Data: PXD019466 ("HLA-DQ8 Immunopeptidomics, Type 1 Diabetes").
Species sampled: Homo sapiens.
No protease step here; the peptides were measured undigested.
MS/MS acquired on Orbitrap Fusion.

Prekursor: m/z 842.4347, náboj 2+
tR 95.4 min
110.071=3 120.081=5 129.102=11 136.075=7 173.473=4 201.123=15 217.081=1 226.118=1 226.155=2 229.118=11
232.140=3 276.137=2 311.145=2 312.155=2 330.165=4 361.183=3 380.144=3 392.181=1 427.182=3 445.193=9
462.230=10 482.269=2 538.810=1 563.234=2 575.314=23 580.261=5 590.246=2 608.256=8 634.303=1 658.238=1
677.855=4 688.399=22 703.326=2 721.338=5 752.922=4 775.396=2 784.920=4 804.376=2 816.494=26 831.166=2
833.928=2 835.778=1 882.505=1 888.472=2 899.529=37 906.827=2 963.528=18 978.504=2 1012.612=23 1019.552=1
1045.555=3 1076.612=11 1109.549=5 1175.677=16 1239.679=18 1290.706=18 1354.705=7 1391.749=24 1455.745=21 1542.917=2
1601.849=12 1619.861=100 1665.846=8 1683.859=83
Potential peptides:
  DLTDYLM(+15.99)KILTERG, 99%
Modifications: oxidation on M7
Chemical formula: C73H122N18O25S
Calculated monoisotopic mass: 1682.8549 Da
Explained intensity: 73%
Cleavages seen: 12 of 13
Residues the ladder does not order: R13-G14
Peak labels: 136.075 = Y immonium, 201.123 = a2, 229.118 = b2, 232.140 = y2, 312.155 = b3-H2O, 330.165 = b3, 361.183 = y3, 380.144 = internal TDY, 392.181 = internal DYL, 427.182 = b4-H2O, 445.193 = b4, 462.230 = y4, 482.269 = y8^2, 538.810 = y9^2, 575.314 = y5, 580.261 = a5, 590.246 = b5-H2O, 608.256 = b5, 677.855 = y11^2, 688.399 = y6, 703.326 = b6-H2O, 721.338 = b6, 752.922 = y13-CH4SO^2, 784.920 = y13^2, 804.376 = b7-CH4SO, 816.494 = y7, 833.928 = p-NH3^2, 899.529 = y8-CH4SO, 963.528 = y8, 1012.612 = y9-CH4SO, 1045.555 = b9-CH4SO, 1076.612 = y9, 1109.549 = b9, 1175.677 = y10-CH4SO, 1239.679 = y10, 1290.706 = y11-CH4SO, 1354.705 = y11, 1391.749 = y12-CH4SO, 1455.745 = y12, 1683.859 = p